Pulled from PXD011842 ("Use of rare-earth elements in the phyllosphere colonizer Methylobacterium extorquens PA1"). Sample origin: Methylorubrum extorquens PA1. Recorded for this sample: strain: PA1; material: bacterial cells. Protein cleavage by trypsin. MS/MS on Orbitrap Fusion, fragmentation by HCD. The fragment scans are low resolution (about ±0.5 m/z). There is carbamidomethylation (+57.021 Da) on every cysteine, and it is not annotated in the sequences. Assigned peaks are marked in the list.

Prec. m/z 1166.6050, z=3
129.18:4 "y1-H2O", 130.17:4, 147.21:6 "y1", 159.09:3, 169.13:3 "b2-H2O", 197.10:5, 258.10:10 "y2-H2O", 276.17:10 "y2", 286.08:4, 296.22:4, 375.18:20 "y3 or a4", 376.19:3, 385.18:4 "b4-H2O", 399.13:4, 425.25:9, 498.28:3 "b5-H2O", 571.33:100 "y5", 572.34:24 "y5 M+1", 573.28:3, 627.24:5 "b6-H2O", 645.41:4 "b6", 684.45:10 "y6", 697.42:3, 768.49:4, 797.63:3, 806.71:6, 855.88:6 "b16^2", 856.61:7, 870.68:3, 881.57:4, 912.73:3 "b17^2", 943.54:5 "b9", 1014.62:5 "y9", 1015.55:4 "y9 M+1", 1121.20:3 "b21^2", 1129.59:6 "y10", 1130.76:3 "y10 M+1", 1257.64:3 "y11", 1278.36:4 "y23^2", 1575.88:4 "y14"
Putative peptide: VSESIEINAPADKVWAIVGNFQDGSWIPVVEK - 0.90
Modified residues: none | Chemical formula: C160H245N39O49 | Monoisotopic mass: 3496.7878 Da | Matched intensity: 78% | Bond coverage: 12 of 31 | Precursor neutral mass: 3496.793 Da | Order not shown by the fragments: V1-E6, I7-A9, P10-A16, G19-F21, G24-W26, P28-V30